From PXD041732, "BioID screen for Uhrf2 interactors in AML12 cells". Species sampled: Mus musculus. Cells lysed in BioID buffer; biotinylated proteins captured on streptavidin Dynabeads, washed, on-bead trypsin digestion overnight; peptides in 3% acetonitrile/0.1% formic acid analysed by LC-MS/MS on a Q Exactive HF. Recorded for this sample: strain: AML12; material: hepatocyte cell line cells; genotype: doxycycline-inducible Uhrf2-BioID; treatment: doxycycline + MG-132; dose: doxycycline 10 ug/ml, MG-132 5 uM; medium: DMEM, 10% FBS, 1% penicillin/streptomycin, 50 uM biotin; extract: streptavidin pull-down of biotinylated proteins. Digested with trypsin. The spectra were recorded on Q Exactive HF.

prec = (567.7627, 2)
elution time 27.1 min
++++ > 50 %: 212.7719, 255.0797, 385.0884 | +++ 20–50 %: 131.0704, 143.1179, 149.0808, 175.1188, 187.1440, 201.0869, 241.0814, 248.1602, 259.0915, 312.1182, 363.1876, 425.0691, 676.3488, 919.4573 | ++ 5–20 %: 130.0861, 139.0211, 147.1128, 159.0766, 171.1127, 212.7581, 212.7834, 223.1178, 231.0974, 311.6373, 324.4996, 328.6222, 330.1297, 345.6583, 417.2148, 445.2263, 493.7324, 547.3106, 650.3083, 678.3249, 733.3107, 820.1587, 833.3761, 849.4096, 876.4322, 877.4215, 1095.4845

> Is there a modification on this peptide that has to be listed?
No, nothing to report.

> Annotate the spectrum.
[(147.1128, "y1"), (248.1602, "y2"), (363.1876, "y3"), (547.3106, "y5"), (676.3488, "y6"), (876.4322, "y8"), (259.0915, "b2"), (330.1297, "b3"), (130.0861, "y1-NH3"), (241.0814, "b2-H2O"), (312.1182, "b3-H2O"), (231.0974, "a2")]

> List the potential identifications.
EEAEEALDTK 99%

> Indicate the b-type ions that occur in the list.
b2 and b3.

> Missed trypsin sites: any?
Zero missed sites.

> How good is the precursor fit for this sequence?
Computed m/z 567.7617, giving +1.8 ppm error.